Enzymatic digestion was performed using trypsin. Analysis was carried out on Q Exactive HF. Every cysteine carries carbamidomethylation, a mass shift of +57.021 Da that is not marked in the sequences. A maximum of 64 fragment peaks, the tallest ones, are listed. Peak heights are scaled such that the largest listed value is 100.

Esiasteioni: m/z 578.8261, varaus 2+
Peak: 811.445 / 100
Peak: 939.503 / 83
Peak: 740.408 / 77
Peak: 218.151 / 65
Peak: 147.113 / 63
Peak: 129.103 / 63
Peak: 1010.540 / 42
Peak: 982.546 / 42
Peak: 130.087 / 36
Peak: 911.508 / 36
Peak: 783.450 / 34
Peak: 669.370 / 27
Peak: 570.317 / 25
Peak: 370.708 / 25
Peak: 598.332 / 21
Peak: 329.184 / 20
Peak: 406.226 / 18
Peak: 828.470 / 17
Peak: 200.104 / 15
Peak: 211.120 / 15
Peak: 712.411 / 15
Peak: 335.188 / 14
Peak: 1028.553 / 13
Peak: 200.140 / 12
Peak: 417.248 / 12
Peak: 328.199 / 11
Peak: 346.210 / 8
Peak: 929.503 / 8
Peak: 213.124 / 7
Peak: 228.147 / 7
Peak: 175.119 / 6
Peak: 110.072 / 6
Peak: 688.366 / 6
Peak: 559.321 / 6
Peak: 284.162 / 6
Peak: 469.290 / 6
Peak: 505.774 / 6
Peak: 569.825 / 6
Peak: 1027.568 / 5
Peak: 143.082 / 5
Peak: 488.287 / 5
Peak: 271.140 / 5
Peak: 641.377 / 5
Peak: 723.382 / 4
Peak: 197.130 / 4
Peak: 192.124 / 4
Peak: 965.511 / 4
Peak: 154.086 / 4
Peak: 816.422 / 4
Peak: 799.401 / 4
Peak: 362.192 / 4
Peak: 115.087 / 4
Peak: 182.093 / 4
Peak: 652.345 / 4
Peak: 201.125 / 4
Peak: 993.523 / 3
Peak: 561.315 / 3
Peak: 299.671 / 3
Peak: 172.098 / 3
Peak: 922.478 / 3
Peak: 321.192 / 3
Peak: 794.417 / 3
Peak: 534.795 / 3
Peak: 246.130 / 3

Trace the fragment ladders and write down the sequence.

Precursor m/z 578.8261, charge 2+, neutral mass 1155.638 Da.

Stepping through the y ions from the C-terminus, beginning from water plus a proton (19.018):
y1 147.113: +128.095 = K
y2 218.151: +71.038 = A
y3 346.210: +128.059 = Q
y4 417.248: +71.038 = A
y5 488.287: +71.039 = A
y6 559.321: +71.034 = A
y7 688.366: +129.045 = E
y8 816.422: +128.056 = Q
y9 929.503: +113.081 = L/I
Step from the last y ion to MH+: 227.14 = possibly A + R, or L/I + N, or Q + V

Here is the b series, read from the N-terminus and starting from a proton (1.007):
b2 228.147: +227.140 = possibly A + R, or L/I + N, or Q + V
b4 469.290: +241.143 = possibly L/I + Q
b5 598.332: +129.042 = E
b6 669.370: +71.038 = A
b7 740.408: +71.038 = A
b8 811.445: +71.037 = A
b9 939.503: +128.058 = Q
b10 1010.540: +71.037 = A
MH+ less water exceeds the last b ion by 128.09, corresponding to K

So far the sequence reads [227.140 Da]LQEAAAQAK, with masses in place of the unread parts. Any L could be I.

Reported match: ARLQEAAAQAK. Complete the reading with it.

AR accounts for the 227.140 gap (calc. 227.138).
Peptide mass: 1155.636 Da (calculated).

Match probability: 0.99
Peak identities: 115.087 is int(AA-28), 129.103 is y1-18, 130.087 is y1-17, 143.082 is int(AA), 147.113 is y1, 200.104 is int(AQ), 200.140 is y2-18, 201.125 is y2-17, 211.120 is b2-17, 218.151 is y2, 228.147 is b2, 271.140 is int(AAQ), 299.671 is b5^2, 328.199 is y3-18, 329.184 is y3-17, 335.188 is b6^2, 346.210 is y3, 362.192 is b7-17^2, 370.708 is b7^2, 406.226 is b8^2, 417.248 is y4, 469.290 is b4, 488.287 is y5, 505.774 is b10^2, 534.795 is y10-17^2, 559.321 is y6, 569.825 is p-18^2, 570.317 is p-17^2, 598.332 is b5, 641.377 is a6, 652.345 is b6-17, 669.370 is b6, 688.366 is y7, 712.411 is a7, 723.382 is b7-17, 740.408 is b7, 783.450 is a8, 794.417 is b8-17, 799.401 is y8-17, 811.445 is b8, 816.422 is y8, 911.508 is a9, 922.478 is b9-17, 929.503 is y9, 939.503 is b9, 982.546 is a10, 993.523 is b10-17, 1010.540 is b10